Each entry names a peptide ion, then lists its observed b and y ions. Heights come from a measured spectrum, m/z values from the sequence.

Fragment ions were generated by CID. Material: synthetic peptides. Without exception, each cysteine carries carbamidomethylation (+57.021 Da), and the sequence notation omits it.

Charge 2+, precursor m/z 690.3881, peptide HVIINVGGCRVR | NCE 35
237.135|100 <b2>
676.414|100 <b6>
1205.657|94 <b11>
572.324|74 <y10(2+)>
621.859|70 <y11(2+)>
553.798|62 <b10(2+)>
463.303|57 <b4>
647.341|57 <y5>
350.219|45 <b3>
577.346|45 <b5>
1143.641|40 <y10>
704.362|38 <y6>
803.430|36 <y7>
917.473|36 <y8>
1030.557|36 <y9>
603.332|32 <b11(2+)>
338.711|30 <b6(2+)>
590.319|30 <y4>
1106.589|28 <b10>
515.782|19 <y9(2+)>
950.488|17 <b9>
274.187|15 <y2>
395.732|13 <b8(2+)>
430.288|13 <y3>
352.685|11 <y6(2+)>
459.240|9 <y8(2+)>
733.436|9 <b7>
790.457|9 <b8>
367.221|4 <b7(2+)>
402.219|4 <y7(2+)>
475.747|4 <b9(2+)>

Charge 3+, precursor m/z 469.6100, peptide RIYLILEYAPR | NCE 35
451.279|100 <b7(2+)>
506.272|100 <y4>
659.424|82 <b5>
386.758|64 <b6(2+)>
635.315|57 <y5>
374.703|55 <y6(2+)>
532.811|55 <b8(2+)>
343.209|43 <y3>
272.172|24 <y2>
772.508|24 <b6>
546.340|20 <b4>
748.399|17 <y6>
901.551|16 <b7>
318.161|15 <y5(2+)>
568.329|15 <b9(2+)>
330.216|13 <b5(2+)>
569.319|13 <y9(2+)>
253.640|9 <y4(2+)>
616.856|4 <b10(2+)>
175.119|3 <y1>
273.674|3 <b4(2+)>
431.245|3 <y7(2+)>
135.600|2 <b2(2+)>
433.256|2 <b3>

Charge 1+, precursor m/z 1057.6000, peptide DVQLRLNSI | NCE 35
942.573|100 <y8>
612.346|7 <b5>
839.473|7 <b7>
926.505|7 <b8>
343.161|4 <b3>
715.446|3 <y6>
456.245|2 <b4>
843.505|2 <y7>
602.362|1 <y5>
725.430|1 <b6>

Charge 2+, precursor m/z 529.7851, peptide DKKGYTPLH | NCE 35
472.272|100 <y8(2+)>
687.346|49 <y6>
693.357|42 <b6>
815.441|42 <y7>
452.250|30 <b8(2+)>
903.493|30 <b8>
467.261|28 <y4>
366.214|26 <y3>
408.224|23 <y7(2+)>
372.224|15 <b3>
244.129|11 <b2>
156.077|9 <y1>
592.309|9 <b5>
630.325|9 <y5>
429.246|6 <b4>
790.409|6 <b7>
269.161|4 <y2>
315.666|4 <y5(2+)>

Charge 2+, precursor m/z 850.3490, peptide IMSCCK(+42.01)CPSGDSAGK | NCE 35
718.337|100 <y8>
728.287|91 <y13(2+)>
878.367|53 <y9>
982.361|26 <b7>
684.771|22 <y12(2+)>
1048.473|19 <y10>
1208.503|18 <y11>
1455.566|15 <y13>
822.331|14 <b6>
793.807|13 <y14(2+)>
534.252|12 <y6>
1338.495|9 <b11>
362.203|8 <y4>
604.755|8 <y11(2+)>
1496.564|8 <b13>
477.230|6 <y5>
1166.446|6 <b9>
1425.527|5 <b12>
1553.585|4 <b14>
621.284|3 <y7>
669.751|3 <b11(2+)>
1223.468|3 <b10>
1368.534|3 <y12>
245.132|2 <b2>
275.171|2 <y3>
492.194|2 <b4>
540.211|2 <b8(2+)>
652.225|2 <b5>
777.296|2 <b14(2+)>
332.164|1 <b3>

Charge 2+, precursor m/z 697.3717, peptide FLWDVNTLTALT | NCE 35
661.334|100 <b5>
562.266|76 <b4>
733.409|73 <y7>
1161.594|66 <b10>
989.509|44 <b8>
775.377|39 <b6>
619.366|37 <y6>
405.234|22 <y4>
1090.557|22 <b9>
233.150|20 <y2>
261.160|12 <b2>
447.239|12 <b3>
518.318|12 <y5>
947.504|12 <y9>
1274.678|12 <b11>
876.425|10 <b7>
832.477|7 <y8>
1133.584|7 <y10>
304.187|5 <y3>
1246.668|5 <y11>

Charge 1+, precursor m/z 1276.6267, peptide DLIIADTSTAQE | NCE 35
1129.573|100 <b11>
1001.515|66 <b10>
930.478|22 <b9>
742.398|19 <b7>
829.430|15 <b8>
822.348|13 <y8>
636.284|10 <y6>
751.310|9 <y7>
1048.516|6 <y10>
526.324|5 <b5>
935.432|4 <y9>
641.350|3 <b6>
535.236|1 <y5>

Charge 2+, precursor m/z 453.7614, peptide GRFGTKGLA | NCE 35
409.238|100 <b8(2+)>
647.362|68 <b6>
418.220|41 <b4>
324.185|19 <b6(2+)>
519.267|19 <b5>
352.696|13 <b7(2+)>
704.384|12 <b7>
388.255|8 <y4>
693.393|8 <y7>
214.130|7 <b2>
203.139|6 <y2>
425.251|5 <y8(2+)>
361.198|4 <b3>
260.160|3 <y3>
489.303|2 <y5>
546.325|2 <y6>